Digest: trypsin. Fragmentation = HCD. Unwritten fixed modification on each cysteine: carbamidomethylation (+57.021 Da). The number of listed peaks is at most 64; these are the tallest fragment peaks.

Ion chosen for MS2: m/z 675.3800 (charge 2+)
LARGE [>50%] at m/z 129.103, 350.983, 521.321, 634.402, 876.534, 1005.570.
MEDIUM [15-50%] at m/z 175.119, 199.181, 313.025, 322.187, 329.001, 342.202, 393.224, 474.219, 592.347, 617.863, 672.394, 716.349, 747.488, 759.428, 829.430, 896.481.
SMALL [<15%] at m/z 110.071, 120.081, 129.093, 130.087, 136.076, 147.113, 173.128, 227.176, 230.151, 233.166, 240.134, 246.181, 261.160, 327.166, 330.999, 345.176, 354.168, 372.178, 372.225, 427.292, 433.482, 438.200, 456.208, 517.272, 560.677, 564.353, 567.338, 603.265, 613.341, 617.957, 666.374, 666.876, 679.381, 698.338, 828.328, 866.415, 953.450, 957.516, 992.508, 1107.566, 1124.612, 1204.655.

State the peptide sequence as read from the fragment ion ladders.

Taking the precursor at m/z 675.3800 with its charge of 2+, we get a neutral mass of 1348.745 Da.

For the y series, read from the C-terminus and start from water plus a proton (19.018):
y1 175.119: +156.101 = R
y2 322.187: +147.068 = F
y3 393.224: +71.037 = A
y4 521.321: +128.097 = K
y5 634.402: +113.081 = L/I
y6 747.488: +113.086 = L/I
y7 876.534: +129.046 = E
y8 1005.570: +129.036 = E
From the final y ion to the whole peptide (MH+): 344.18 = a gap, left open

b series, reading in from the N-terminus, initial value a proton (1.007):
b(n) 345.176: +344.169 = a gap, left open
b(n) 474.219: +129.043 = E
b(n) 603.265: +129.046 = E
b(n) 716.349: +113.084 = L/I
b(n) 829.430: +113.081 = L/I
b(n) 957.516: +128.086 = K
Difference between MH+ less water and the last b ion: 374.23 = a gap, left open

These steps get as far as <gap 344.169>EELLKAFR, leaving the gaps open. Mass does not tell L from I, so L stands for either.

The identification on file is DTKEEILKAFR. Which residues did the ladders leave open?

344.169 = DTK (calculated 344.170)
The peptide's calculated mass is 1348.735 Da.

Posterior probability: 90%
Peak annotations: 1005.57 is y8; 634.40 is y5; 876.53 is y7; 521.32 is y4; 393.22 is y3; 747.49 is y6; 617.86 is y10^2; 474.22 is b4; 175.12 is y1; 322.19 is y2; 829.43 is b7; 716.35 is b6; 199.18 is internal IL-CO; 345.18 is b3; 327.17 is b3-H2O; 567.34 is y9^2; 666.88 is precursor-H2O^2 isotope; 603.27 is b5; 230.15 is internal TK; 456.21 is b4-H2O; 227.18 is internal IL; 666.37 is precursor-H2O^2; 698.34 is b6-H2O; 957.52 is b8; 354.17 is internal EEI-H2O; 372.18 is internal EEI; 120.08 is F immonium